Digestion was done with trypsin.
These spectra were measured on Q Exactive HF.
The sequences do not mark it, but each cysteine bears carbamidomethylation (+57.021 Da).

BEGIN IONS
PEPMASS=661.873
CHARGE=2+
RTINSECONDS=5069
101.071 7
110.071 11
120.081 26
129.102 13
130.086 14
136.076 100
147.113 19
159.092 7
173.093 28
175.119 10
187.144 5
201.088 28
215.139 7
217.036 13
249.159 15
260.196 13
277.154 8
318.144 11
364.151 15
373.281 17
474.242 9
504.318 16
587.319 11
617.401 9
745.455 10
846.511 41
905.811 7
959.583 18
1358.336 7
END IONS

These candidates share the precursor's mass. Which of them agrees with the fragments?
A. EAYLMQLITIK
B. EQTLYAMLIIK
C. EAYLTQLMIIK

Which one? C, EAYLTQLMIIK. Totals of matched b and y ions: 6 for A, 4 for B and 10 for C.

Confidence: 0.99
Annotated peaks:
147.113  y1
260.196  y2
373.281  y3
504.318  y4
617.401  y5
745.455  y6
846.511  y7
959.583  y8
201.088  b2
364.151  b3
129.102  y1-H2O
130.086  y1-NH3
173.093  a2
187.144  int LT-CO
215.139  int LT
249.159  int YL-CO
277.154  int YL
101.071  immonium Q
136.076  immonium Y